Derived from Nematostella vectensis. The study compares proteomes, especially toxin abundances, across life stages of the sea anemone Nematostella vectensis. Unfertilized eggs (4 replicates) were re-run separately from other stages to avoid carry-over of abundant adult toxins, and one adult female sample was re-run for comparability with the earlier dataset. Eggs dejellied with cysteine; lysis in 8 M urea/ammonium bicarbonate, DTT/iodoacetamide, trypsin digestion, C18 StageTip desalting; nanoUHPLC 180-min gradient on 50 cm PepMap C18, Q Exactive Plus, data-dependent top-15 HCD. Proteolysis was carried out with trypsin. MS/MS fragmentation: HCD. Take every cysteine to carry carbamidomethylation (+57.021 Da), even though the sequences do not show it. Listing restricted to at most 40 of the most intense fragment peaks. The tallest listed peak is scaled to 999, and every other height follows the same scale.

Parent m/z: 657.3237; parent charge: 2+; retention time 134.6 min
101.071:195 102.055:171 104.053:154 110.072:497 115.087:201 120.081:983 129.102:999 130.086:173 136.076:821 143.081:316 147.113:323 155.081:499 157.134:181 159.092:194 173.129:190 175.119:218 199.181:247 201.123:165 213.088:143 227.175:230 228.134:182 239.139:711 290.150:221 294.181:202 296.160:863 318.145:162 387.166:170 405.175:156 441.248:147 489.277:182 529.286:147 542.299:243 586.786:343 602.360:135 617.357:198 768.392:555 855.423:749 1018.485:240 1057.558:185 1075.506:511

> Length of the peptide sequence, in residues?
The peptide has 11 residues.

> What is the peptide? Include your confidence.
(+27.99)-LPGYSPETFFK - 0.85 or something unlisted - 0.15

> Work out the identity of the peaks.
y1-H2O (129.102) | imm. F (120.081) | b3 (296.160) | imm. Y (136.076) | y7 (855.423) | b2 (239.139) | y6 (768.392) | y9 (1075.506) | internal PG (155.081) | y10²⁺ (586.786) | y1 (147.113) | y4 (542.299) | y8 (1018.485) | y2 (294.181) | y1-NH3 (130.086) | imm. E (102.055) | internal PGY (318.145) | internal PGYS (405.175) | y3 (441.248)

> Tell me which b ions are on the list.
b2 and b3.

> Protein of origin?
Vitellogenin (NEMVEDRAFT_v1g205229, A7S177), residues 1173 to 1183.